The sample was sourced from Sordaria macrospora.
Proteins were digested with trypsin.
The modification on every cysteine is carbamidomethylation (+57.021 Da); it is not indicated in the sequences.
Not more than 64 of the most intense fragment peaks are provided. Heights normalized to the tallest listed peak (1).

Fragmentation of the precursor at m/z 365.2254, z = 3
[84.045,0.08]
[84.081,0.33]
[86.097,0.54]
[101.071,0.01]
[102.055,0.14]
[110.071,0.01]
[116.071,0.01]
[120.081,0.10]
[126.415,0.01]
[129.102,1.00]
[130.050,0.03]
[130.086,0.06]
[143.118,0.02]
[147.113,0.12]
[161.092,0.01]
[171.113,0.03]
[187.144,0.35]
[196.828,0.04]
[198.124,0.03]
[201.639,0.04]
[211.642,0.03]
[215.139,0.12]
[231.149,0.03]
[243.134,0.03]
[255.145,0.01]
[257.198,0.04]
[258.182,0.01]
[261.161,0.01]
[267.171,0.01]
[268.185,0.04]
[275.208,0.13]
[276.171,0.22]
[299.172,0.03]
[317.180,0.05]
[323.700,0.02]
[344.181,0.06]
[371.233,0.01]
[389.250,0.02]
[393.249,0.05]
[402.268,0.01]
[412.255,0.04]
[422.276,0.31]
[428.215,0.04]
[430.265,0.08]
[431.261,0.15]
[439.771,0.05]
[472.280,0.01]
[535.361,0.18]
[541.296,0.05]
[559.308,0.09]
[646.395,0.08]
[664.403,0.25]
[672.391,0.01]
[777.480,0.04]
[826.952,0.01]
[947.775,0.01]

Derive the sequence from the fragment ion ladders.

At charge 3+, a precursor m/z of 365.2254 gives a neutral mass of 1092.654 Da.

y series, read from the C-terminus, starting from water plus a proton (19.018):
y1 147.113: +128.095 = K
y2 275.208: +128.095 = K
y3 422.276: +147.068 = F
y4 535.361: +113.085 = L/I
y5 664.403: +129.042 = E
y6 777.480: +113.077 = L/I
Between the last y ion and the whole peptide (MH+): 316.18 = an open gap

b series, read from the N-terminus, starting from a proton (1.007):
b? 317.180: +316.173 = an open gap
b? 430.265: +113.085 = L/I
b? 559.308: +129.043 = E
b? 672.391: +113.083 = L/I
From the last b ion to the whole peptide (MH+ - H2O): 403.26 = an open gap

From these steps alone: <gap 316.173>LELFKK. Read L as L or I.

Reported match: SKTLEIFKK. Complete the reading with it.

- SKT: calculated 316.175, observed 316.173
The whole peptide comes to 1092.654 Da, against 1092.654 measured.

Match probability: 99%
Assignments: 129.102: y1-H2O | 86.097: immonium L/I | 187.144: int TL-CO | 84.081: immonium K-NH3 | 422.276: y3 | 664.403: y5 | 276.171: int FK | 535.361: y4 | 431.261: y7-NH3++ | 102.055: immonium E | 275.208: y2 | 147.113: y1 | 215.139: int TL | 120.081: immonium F | 559.308: b5 | 646.395: y5-H2O | 430.265: b4 | 84.045: immonium E-H2O | 344.181: int TLE | 130.086: y1-NH3 | 439.771: y7++ | 541.296: b5-H2O | 317.180: b3 | 777.480: y6 | 412.255: b4-H2O | 257.198: y2-H2O | 268.185: y4++ | 198.124: b2-H2O | 211.642: y3++ | 243.134: int LE | 299.172: b3-H2O | 323.700: y5-H2O++ | 389.250: y6++ | 472.280: int KTLE | 258.182: y2-NH3 | 261.161: int IF | 672.391: b6